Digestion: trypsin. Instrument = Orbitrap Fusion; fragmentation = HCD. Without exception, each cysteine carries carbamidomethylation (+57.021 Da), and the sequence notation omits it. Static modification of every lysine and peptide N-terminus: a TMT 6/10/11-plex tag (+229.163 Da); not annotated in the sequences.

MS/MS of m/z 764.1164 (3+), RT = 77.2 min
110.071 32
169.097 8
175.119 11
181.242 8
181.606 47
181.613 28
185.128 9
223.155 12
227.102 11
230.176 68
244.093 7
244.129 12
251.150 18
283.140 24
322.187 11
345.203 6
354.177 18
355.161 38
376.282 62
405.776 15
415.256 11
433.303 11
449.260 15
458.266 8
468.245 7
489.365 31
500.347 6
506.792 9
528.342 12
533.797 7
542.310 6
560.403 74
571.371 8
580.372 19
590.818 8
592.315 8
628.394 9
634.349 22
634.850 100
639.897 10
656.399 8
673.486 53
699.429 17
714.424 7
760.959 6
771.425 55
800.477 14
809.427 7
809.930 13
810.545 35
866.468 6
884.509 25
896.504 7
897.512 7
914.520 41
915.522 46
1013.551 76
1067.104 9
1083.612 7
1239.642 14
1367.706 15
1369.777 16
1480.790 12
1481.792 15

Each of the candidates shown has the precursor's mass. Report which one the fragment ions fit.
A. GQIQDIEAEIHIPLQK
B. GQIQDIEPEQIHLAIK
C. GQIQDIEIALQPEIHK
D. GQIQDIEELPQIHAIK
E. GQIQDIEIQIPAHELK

Answer: B (GQIQDIEPEQIHLAIK). Matched fragment ions of the b and y series: 7 for A, 16 for B, 7 for C, 12 for D and 8 for E.

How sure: 99%
Interpreted peaks: [(376.282, "y1"), (489.365, "y2"), (560.403, "y3"), (673.486, "y4"), (810.545, "y5"), (405.776, "y5²⁺"), (415.256, "b2"), (528.342, "b3"), (656.399, "b4"), (771.425, "b5"), (884.509, "b6"), (1013.551, "b7"), (1239.642, "b9"), (1367.706, "b10"), (1480.790, "b11"), (809.427, "b12²⁺"), (500.347, "a3"), (185.128, "int LA"), (223.155, "int IH-CO"), (227.102, "int EP"), (244.093, "int QD"), (251.150, "int IH"), (322.187, "int HLA"), (355.161, "int PEQ"), (468.245, "int PEQI"), (110.071, "H immonium"), (809.930, "b12²⁺ iso1"), (1481.792, "b11 iso1")]